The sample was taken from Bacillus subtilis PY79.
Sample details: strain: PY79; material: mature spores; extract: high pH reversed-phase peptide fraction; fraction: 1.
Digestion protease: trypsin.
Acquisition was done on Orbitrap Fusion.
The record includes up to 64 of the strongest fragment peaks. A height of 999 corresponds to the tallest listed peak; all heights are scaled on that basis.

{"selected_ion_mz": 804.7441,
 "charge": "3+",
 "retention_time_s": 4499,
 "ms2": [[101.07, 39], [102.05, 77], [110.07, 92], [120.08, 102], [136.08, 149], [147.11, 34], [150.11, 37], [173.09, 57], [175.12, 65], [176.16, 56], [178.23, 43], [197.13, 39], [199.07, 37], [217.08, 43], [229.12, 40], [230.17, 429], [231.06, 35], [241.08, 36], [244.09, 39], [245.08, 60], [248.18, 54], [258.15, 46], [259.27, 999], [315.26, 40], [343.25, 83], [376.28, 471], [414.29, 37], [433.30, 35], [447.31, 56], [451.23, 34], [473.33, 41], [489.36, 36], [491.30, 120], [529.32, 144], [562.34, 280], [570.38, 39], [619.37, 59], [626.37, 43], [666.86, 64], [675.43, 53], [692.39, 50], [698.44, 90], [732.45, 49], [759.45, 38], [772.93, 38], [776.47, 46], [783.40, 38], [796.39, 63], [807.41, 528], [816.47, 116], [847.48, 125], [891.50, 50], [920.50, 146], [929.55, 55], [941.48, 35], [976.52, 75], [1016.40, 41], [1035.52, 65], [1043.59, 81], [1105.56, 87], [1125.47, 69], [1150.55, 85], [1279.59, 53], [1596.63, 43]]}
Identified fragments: 101.07 [imm. Q] | 102.05 [imm. E] | 136.08 [imm. Y] | 230.17 [cleaved tag] | 315.26 [a1+] | 343.25 [b1+] | 376.28 [y1+] | 414.29 [b2+] | 491.30 [y2+] | 529.32 [b3+] | 562.34 [y3+] | 675.43 [y4+] | 692.39 [b4+] | 759.45 [y5-NH3+] | 776.47 [y5+] | 807.41 [b5+] | 891.50 [y6+] | 920.50 [b6+] | 1035.52 [b7+] | 1150.55 [b8+] | 1279.59 [b9+]
Best match: (+229.16)-LADYDIN(+0.98)DEQLDTIADK(+229.16) picked at isotope +1 (0.90)
Modified residues: a TMT 6/10/11-plex tag on the N-terminus, deamidation on N7 and a TMT 6/10/11-plex tag on K17; Monoisotopic mass: 2410.2157 Da; Bonds covered: 15 of 16; From protein: Probable NADH-dependent butanol dehydrogenase 1 (yugJ, O05239); Organism: Bacillus subtilis; Order not shown by the fragments: Q10-L11